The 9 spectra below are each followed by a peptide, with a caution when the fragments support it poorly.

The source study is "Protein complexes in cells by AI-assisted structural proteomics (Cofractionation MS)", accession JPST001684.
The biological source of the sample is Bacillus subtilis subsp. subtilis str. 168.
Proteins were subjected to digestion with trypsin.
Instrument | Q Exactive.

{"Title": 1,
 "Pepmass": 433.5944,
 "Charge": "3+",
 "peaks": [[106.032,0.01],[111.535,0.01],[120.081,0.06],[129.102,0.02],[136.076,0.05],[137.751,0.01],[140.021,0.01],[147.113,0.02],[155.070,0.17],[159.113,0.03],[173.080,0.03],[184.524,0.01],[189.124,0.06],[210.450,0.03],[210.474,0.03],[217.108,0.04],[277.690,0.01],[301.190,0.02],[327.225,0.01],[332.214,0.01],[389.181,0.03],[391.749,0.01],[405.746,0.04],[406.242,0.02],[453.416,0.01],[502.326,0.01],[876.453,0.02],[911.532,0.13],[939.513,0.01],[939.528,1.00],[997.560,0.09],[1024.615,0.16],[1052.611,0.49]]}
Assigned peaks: 147.113 is y1 | 277.690 is b5++ | 391.749 is b7++ | 911.532 is b8 | 1024.615 is b9
Candidates: {"IKQALIDELQK": "90%"}
Molecular formula: C58H103N15O18; Bond coverage: 5 of 10; Protein match: Phage-like element PBSX protein XkdO (xkdO, P54334); Location: 1309-1319

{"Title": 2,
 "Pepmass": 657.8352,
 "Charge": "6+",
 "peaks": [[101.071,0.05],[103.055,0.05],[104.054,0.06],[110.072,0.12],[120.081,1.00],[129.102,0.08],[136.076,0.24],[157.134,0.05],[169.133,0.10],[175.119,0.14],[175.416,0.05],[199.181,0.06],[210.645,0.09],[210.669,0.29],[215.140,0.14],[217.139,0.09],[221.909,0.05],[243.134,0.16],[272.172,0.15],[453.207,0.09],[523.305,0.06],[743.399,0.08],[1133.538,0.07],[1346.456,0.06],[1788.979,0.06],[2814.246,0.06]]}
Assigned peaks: 101.071 is immonium Q | 104.054 is immonium M | 110.072 is immonium H | 120.081 is immonium F | 136.076 is immonium Y | 175.119 is y1 | 215.140 is IT internal | 217.139 is a2 | 243.134 is LE internal | 453.207 is y3 | 1133.538 is y9
Candidates: {"LMNAGIRPHNNVVDITNFVLLEYGQPLHAFDYDR": "60%"}

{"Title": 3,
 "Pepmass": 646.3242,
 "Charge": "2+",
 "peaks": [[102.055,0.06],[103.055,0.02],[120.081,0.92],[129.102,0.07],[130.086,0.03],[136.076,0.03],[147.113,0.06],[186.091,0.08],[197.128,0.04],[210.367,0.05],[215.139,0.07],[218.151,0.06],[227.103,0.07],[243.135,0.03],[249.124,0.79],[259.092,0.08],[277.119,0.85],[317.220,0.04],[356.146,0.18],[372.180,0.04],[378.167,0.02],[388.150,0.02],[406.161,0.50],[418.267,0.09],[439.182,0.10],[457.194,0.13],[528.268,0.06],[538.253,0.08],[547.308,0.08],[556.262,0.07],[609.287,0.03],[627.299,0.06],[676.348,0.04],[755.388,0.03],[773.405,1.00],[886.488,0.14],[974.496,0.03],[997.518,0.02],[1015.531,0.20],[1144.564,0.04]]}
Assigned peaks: 102.055 is immonium E | 120.081 is immonium F | 129.102 is y1-H2O | 130.086 is y1-NH3 | 147.113 is y1 | 215.139 is EL-CO internal | 218.151 is y2 | 227.103 is PE internal | 243.135 is EL internal | 249.124 is a2 | 259.092 is EE internal | 277.119 is b2 | 317.220 is y3 | 356.146 is PEE internal | 372.180 is EEL internal | 378.167 is a3 | 388.150 is b3-H2O | 406.161 is b3 | 418.267 is y4 | 457.194 is PEET internal | 547.308 is y5 | 556.262 is PEETV internal | 627.299 is PEETVA internal | 676.348 is y6 | 755.388 is y7-H2O | 773.405 is y7 | 886.488 is y8 | 997.518 is y9-H2O | 1015.531 is y9 | 1144.564 is y10
Candidates: {"FEELPEETVAK": "99%"}
Molecular formula: C58H90N12O21; Bond coverage: 10 of 10; Protein match: Iron-sulfur cluster carrier protein (salA, P50863); Location: 78-88

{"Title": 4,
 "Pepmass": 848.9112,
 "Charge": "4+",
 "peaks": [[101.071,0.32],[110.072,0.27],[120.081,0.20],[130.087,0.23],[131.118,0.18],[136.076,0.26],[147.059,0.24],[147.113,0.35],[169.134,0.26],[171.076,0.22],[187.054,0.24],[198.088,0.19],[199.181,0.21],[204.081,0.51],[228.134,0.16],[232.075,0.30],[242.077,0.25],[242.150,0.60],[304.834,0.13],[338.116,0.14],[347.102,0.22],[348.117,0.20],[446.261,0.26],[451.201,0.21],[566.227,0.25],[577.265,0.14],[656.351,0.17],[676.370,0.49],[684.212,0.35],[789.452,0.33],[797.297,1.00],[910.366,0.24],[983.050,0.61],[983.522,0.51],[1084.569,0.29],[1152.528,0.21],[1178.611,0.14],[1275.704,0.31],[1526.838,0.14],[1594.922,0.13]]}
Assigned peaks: 101.071 is immonium Q | 110.072 is immonium H | 130.087 is y1-NH3 | 136.076 is immonium Y | 147.113 is y1 | 204.081 is a2 | 232.075 is b2 | 242.150 is IQ internal | 338.116 is C[+71.0371]Y internal | 347.102 is b3 | 446.261 is y4 | 451.201 is C[+71.0371]YI internal | 566.227 is DC[+71.0371]YI internal | 676.370 is y6 | 684.212 is b5 | 789.452 is y7 | 797.297 is b6 | 1275.704 is y11
Candidates: {"GC[+71.0371]DC[+71.0371]YIIQSTSDPVNEHIMELLIMVDALK": "90%"}
Protein match: Ribose-phosphate pyrophosphokinase (prs, P14193); Location: 56-84

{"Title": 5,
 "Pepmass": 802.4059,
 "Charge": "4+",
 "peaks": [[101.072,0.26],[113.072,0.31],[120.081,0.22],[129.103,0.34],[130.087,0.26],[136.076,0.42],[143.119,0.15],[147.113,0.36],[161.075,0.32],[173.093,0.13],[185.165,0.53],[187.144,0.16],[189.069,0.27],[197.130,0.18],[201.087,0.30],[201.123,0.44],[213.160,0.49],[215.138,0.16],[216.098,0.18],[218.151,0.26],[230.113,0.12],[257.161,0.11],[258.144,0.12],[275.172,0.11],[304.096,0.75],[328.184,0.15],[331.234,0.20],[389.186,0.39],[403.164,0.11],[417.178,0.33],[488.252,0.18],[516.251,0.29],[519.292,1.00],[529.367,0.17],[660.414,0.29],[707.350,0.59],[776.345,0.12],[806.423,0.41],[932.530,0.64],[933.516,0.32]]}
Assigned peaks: 101.072 is immonium Q | 120.081 is immonium F | 129.103 is y1-H2O | 130.087 is y1-NH3 | 147.113 is y1 | 161.075 is a2 | 173.093 is TA internal | 185.165 is IV-CO internal | 187.144 is LT-CO internal | 189.069 is b2 | 197.130 is LT-H2O internal | 201.087 is EA internal | 201.123 is VT internal | 213.160 is IV internal | 215.138 is LT internal | 216.098 is NT internal | 230.113 is TQ internal | 257.161 is y2-H2O | 258.144 is y2-NH3 | 275.172 is y2 | 304.096 is b3 | 328.184 is DIV internal | 389.186 is a4 | 417.178 is b4 | 488.252 is a5 | 516.251 is b5 | 519.292 is y4 | 707.350 is y6 | 806.423 is y7
Candidates: {"GMDIVIVTTANTDEEARELLTQVGMPFQK": "90%"}
Molecular formula: C138H228N36O47S2; Bond coverage: 9 of 28; Protein match: Large ribosomal subunit protein uL5 (rplE, P12877); Location: 151-179

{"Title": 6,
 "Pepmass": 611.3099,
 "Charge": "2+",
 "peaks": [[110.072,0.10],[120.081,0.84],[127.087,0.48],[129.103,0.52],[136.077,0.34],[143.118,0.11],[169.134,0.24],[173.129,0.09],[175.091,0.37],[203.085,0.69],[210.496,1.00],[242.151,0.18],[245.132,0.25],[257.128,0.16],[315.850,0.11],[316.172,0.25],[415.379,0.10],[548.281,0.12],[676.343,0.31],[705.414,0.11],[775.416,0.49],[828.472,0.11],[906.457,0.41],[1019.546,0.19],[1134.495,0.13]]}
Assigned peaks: 175.091 is a2 | 203.085 is b2 | 316.172 is b3 | 548.281 is y4 | 676.343 is y5 | 775.416 is y6 | 906.457 is y7 | 1019.546 is y8
Candidates: {"AMLMVQLMER": "99%"}
Molecular formula: C51H92N14O14S3; Bond coverage: 5 of 9; Protein match: Uncharacterized protein YtoI (ytoI, O34921); Location: 429-438

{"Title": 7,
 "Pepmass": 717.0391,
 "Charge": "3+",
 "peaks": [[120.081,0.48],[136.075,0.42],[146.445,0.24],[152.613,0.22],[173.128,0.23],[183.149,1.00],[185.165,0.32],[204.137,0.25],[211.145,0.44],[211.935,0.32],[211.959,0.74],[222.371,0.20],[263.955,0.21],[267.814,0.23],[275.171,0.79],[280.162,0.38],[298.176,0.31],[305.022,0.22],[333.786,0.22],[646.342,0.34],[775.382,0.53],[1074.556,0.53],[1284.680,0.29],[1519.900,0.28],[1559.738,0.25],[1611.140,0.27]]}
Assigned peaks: 136.075 is immonium Y | 204.137 is y2 | 275.171 is y3 | 280.162 is SIP-H2O internal | 298.176 is SIP internal | 646.342 is y6 | 775.382 is y7 | 1074.556 is y10 | 1284.680 is y12
Candidates: {"YGNTSAASIPISLVEELEAGK": "90%"}
Molecular formula: C94H153N23O34; Bond coverage: 6 of 20; Protein match: Beta-ketoacyl-[acyl-carrier-protein] synthase III 1 (fabHA, O34746); Location: 265-285

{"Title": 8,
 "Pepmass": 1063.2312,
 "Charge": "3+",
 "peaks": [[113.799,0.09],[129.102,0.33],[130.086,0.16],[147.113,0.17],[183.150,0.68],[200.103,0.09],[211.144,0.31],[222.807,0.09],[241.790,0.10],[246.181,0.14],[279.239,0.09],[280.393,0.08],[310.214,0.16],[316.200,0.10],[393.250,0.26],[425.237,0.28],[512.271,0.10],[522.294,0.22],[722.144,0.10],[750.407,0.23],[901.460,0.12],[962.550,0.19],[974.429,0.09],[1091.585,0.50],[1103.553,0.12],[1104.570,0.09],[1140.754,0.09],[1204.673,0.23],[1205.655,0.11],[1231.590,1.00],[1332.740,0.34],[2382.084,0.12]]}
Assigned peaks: 129.102 is y1-H2O | 130.086 is y1-NH3 | 147.113 is y1 | 200.103 is AQ internal | 211.144 is b2-NH3 | 246.181 is y2 | 310.214 is PIV internal | 393.250 is y3 | 425.237 is y7++ | 512.271 is PIVDS internal | 522.294 is y4 | 750.407 is y6 | 901.460 is b8 | 962.550 is y8 | 1091.585 is y9 | 1103.553 is b10 | 1104.570 is b20-H2O++ | 1204.673 is y10 | 1231.590 is b11 | 1332.740 is y11
Candidates: {"KVTDTVQEMAQPIVDSLQLELVDIEFVK": "90%"}
Molecular formula: C142H235N33O47S; Bond coverage: 13 of 27; Protein match: Ribosome maturation factor RimP (rimP, P32726); Location: 4-31

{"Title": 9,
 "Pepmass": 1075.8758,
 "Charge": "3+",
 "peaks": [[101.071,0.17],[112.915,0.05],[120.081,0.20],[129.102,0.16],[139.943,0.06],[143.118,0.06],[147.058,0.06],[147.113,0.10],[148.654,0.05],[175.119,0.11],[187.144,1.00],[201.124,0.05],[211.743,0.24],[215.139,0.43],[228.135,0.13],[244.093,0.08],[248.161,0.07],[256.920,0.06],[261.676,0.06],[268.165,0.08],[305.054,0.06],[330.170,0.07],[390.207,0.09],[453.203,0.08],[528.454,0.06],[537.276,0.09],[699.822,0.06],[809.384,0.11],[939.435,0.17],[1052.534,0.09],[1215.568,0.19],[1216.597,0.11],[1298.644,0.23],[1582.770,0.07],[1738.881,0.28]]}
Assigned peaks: 101.071 is immonium Q | 120.081 is immonium F | 129.102 is y1-H2O | 147.113 is y1 | 187.144 is a2 | 215.139 is b2 | 228.135 is NL internal | 244.093 is DQ internal | 248.161 is y2 | 330.170 is b3 | 809.384 is y6 | 1052.534 is y8-NH3 | 1298.644 is y11 | 1582.770 is y14 | 1738.881 is y16
Candidates: {"TLDQDEMTDVILIGVGNLGTAFLHYNFTK": "90%"}
Molecular formula: C145H225N35O46S; Bond coverage: 8 of 28; Protein match: Redox-sensing transcriptional repressor Rex (rex, O05521); Location: 79-107